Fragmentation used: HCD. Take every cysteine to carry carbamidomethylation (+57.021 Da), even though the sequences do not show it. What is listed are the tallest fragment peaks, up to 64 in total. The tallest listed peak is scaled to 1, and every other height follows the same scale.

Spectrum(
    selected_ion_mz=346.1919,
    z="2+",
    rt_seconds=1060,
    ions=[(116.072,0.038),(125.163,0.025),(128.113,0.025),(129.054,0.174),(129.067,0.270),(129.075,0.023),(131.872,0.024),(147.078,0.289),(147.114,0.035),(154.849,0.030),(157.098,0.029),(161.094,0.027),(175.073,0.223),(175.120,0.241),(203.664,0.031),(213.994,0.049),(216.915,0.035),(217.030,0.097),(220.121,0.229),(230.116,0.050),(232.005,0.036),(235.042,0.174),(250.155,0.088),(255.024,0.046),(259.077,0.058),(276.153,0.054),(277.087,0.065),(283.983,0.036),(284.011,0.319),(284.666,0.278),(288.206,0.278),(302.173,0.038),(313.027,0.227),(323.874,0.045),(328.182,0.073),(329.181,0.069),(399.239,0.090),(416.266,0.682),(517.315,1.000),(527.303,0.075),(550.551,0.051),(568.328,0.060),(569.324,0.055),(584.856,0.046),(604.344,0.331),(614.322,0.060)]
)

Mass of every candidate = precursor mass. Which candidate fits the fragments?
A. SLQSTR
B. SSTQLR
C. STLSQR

B, peptide SSTQLR.

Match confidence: almost certain, 98%
Ion assignments:
517.315 → y4
416.266 → y3
604.344 → y5
147.078 → a2
288.206 → y2
175.120 → y1
175.073 → b2
399.239 → y3-NH3
250.155 → y4-H2O++
230.116 → internal TQ